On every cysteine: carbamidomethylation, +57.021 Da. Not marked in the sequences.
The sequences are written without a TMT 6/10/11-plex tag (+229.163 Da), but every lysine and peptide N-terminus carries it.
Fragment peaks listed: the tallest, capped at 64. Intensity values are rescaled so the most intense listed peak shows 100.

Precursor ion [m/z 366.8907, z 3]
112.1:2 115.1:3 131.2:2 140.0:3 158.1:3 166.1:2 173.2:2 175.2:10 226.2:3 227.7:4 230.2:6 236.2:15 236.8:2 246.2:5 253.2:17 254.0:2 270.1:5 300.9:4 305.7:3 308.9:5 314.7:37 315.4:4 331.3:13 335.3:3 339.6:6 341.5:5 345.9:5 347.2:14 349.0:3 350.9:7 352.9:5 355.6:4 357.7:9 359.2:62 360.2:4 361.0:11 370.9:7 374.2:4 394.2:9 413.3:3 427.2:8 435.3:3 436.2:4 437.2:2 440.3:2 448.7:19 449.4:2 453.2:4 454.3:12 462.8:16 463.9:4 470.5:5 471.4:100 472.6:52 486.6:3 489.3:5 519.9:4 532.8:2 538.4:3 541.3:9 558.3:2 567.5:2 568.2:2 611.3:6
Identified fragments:
ion	m/z
y1 +R	175.2
y2 +A	246.2
y3 +Q	374.2
y4 +P	471.4
y4++	236.2
b1 +E	359.2
b6++	462.8
a1	331.3
precursor-H2O+++	361.0
b1 M+1	360.2
Candidate: ELRPQAR
ID confidence: almost certain, 99%
Could also be: none in contention
Mods: only the fixed ones | Molecular formula: C44[13C]4H84N15[15N]O13 | Calculated monoisotopic mass: 1097.6508 Da | Mass error: -0.5 ppm | Matched intensity: 41% | Backbone bonds with an ion: 5 of 6 | Protein: RING-type domain-containing protein (PAPYR_2627, A0ABQ8UUW8) | Protein positions: 1292-1298 | Measured neutral mass: 1097.650 Da

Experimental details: organism=Paratrimastix pyriformis. Cleavage enzyme: trypsin. The instrument in this experiment was Orbitrap Fusion; ions were fragmented by CID. MS2 resolution: low (0.5 m/z tolerance).